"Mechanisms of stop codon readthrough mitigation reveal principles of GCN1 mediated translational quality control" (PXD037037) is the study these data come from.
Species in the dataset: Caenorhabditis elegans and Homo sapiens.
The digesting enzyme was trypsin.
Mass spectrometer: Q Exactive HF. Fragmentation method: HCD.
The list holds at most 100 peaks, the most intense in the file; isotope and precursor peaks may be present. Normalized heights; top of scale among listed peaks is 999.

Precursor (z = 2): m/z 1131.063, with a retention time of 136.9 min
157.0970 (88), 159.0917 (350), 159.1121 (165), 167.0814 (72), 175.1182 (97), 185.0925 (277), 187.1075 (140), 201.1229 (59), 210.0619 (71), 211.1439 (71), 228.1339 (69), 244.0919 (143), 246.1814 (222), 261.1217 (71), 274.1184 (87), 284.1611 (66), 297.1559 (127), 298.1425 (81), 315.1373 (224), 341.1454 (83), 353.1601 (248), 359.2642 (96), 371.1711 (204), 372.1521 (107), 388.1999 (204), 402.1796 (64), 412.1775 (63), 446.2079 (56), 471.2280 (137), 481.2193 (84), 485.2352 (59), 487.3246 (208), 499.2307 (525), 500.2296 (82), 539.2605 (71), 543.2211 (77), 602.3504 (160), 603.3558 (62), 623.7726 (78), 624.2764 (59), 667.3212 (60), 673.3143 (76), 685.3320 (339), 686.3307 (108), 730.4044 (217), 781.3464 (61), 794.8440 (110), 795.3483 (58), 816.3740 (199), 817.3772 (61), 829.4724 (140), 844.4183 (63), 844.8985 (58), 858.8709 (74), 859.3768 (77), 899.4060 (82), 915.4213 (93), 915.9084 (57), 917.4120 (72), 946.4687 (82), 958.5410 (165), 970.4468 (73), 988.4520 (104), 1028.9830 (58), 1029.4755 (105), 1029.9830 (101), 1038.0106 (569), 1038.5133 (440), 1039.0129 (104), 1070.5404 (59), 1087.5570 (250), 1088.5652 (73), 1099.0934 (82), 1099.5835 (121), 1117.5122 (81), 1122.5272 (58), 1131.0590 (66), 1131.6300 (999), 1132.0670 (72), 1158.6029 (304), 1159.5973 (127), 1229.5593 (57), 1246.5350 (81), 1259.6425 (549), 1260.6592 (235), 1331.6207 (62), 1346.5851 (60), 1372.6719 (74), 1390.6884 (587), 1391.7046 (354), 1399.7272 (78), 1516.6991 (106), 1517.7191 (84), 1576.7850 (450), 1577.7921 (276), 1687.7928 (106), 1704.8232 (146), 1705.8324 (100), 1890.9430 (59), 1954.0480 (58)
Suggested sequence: SVPSWQK[Carboxymethyl]MTAEEVQDQIVK, fair, 75%; none of these, speculative, 25%
Assignments: 246.1814 is y2, 359.2642 is y3, 487.3246 is y4, 602.3504 is y5, 730.4044 is y6, 829.4724 is y7, 1087.5570 is y9, 1158.6029 is y10, 1259.6425 is y11, 1390.6884 is y12, 1576.7850 is y13, 1704.8232 is y14, 1890.9430 is y15, 1038.0106 is y17²⁺, 187.1075 is b2, 284.1611 is b3, 685.3320 is b6, 1070.5404 is y9-NH3, 1372.6719 is y12-H2O, 1687.7928 is y14-NH3, 844.4183 is y14-NH3²⁺, 539.2605 is b5-H2O, 667.3212 is b6-H2O, 159.1121 is a2, 1122.5272 is precursor-NH3²⁺, 1131.0590 is precursor²⁺, 157.0970 is internal PS-CO, 167.0814 is internal PS-H2O, 185.0925 is internal PS, 228.1339 is internal VQ, 244.0919 is internal QD, 274.1184 is internal SW, 353.1601 is internal PSW-H2O, 371.1711 is internal PSW, 372.1521 is internal QDQ, 402.1796 is internal SWQ, 446.2079 is internal QK[Carboxymethyl]M, 485.2352 is internal QDQI, 499.2307 is internal PSWQ, 816.3740 is internal PSWQK[Carboxymethyl]M, 159.0917 is imm(W), 500.2296 is internal PSWQ+i, 603.3558 is y5+i, 686.3307 is b6+i, 817.3772 is internal PSWQK[Carboxymethyl]M+i, 1038.5133 is y17²⁺+i, 1039.0129 is y17²⁺+2i, 1088.5652 is y9+i, 1159.5973 is y10+i, 1577.7921 is y13+i, 1705.8324 is y14+i